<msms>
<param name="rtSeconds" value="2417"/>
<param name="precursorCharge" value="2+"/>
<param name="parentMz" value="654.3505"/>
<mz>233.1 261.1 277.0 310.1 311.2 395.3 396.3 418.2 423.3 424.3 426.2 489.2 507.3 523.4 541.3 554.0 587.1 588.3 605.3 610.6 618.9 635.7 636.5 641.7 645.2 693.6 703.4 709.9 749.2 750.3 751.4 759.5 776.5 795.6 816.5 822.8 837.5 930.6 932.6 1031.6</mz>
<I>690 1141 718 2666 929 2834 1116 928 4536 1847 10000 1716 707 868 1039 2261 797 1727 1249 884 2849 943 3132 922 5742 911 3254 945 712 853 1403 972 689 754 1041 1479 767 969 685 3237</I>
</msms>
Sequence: FETNIDGLASIK
Probability: 0.90
Modified residues: none
Chemical formula: C58H94N14O20
Calculated monoisotopic mass: 1306.6769 Da
Precursor mass error: +7.3 ppm
Explained intensity: 28%
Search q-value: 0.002
Source protein: Cell division protein FtsZ (ftsZ, P17865)
Position in protein: 4-15
Organism: Bacillus subtilis
Order not fixed by the main ion series: F1-E2, D6-L8, A9-K12
Explained peaks: p-H2O^2 (645.2); y_7 (703.4); y_10 (1031.6); b_5-NH3 (588.3); b_5 (605.3); y_8 (816.5); y_9 (930.6); y_4 (418.2); b_2 (277.0); y_10-H2O^2 (507.3)

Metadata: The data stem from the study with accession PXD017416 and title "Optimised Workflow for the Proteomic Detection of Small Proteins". Sample: Bacillus subtilis subsp. subtilis str. 168. Recorded for this sample: strain: 168 trp+; material: cells (intracellular proteins); extract: Lys-C digest; method: LTQ Orbitrap Elite, CID. The fragments were produced by CID. Expect fragment mass errors of up to 0.5 m/z.